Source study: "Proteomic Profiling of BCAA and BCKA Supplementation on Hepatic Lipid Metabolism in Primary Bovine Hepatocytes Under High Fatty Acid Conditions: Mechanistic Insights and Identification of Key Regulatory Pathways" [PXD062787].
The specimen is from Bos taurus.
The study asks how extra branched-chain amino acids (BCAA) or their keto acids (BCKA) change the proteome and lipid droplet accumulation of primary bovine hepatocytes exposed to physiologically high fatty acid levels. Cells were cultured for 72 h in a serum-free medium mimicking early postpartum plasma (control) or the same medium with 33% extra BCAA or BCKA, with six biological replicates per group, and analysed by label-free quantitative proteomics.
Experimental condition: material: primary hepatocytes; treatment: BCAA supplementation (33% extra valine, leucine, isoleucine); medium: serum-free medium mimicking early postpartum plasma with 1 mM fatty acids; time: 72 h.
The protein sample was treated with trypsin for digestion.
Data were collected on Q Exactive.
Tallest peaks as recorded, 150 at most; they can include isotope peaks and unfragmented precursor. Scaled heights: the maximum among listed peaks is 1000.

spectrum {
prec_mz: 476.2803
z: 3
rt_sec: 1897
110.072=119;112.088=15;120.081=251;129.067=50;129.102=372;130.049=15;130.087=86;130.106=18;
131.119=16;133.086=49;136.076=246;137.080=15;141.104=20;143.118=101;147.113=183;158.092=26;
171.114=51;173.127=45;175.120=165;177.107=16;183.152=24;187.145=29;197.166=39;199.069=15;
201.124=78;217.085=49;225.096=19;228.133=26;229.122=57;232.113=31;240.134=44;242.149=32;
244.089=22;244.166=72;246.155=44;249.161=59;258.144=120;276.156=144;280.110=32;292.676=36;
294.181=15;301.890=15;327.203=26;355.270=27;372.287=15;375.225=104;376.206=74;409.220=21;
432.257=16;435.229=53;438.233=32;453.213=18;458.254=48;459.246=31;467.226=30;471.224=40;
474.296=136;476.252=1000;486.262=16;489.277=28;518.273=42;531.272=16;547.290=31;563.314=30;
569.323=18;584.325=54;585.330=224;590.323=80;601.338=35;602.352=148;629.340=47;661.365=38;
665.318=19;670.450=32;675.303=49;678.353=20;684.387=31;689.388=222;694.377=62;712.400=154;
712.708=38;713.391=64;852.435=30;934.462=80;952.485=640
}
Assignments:
- 129.102: y1-H2O
- 585.330: y5-NH3
- 147.113: y1
- 712.400: b7
- 602.352: y5
- 276.156: y2
- 474.296: y4
- 258.144: y2-H2O
- 375.225: y3
- 130.087: y1-NH3
- 584.325: y11-H2O(2+)
- 292.676: y5-H2O(2+)
- 355.270: b3
- 327.203: int. QVV
- 228.133: int. GGL
- 130.106: y1-H2O 13C
Possible sequences:
  KILQDGGLQVVEK	0.99
Calculated mass: 1425.8191 Da
Error: -0.0 ppm
Explained intensity: 27%
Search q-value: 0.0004
Taxon: Bos taurus
Residues the ladder does not order: K1-L3, Q4-G7